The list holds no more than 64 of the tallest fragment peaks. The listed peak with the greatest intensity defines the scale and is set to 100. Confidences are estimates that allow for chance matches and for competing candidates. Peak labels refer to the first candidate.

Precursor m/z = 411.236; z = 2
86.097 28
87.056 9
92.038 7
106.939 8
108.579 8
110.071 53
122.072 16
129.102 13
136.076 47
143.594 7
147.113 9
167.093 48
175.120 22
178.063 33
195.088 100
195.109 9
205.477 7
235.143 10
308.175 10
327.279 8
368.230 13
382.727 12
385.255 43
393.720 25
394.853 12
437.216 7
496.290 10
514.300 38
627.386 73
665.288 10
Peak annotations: 175.120 -> y1 +R, 385.255 -> y3 +PL, 514.300 -> y4 +E, 627.386 -> y5 +L, 382.727 -> y6(2+) +H, 195.088 -> b2 +GH, 308.175 -> b3 +L, 437.216 -> b4 +E, 368.230 -> y3-17, 496.290 -> y4-18, 167.093 -> a2, 86.097 -> Imm-L/I, 110.071 -> Imm-H
Assignment: GHLEPLR (99%)
PTMs: none; Monoisotopic mass: 820.4555 Da; Intensity explained: 66%; Precursor neutral mass: 820.457 Da; Cleavage: one end was not made by the enzyme

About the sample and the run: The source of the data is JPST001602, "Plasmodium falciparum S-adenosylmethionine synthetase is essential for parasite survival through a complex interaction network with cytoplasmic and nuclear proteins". Peptides were produced with trypsin as the protease. Fragmentation | HCD.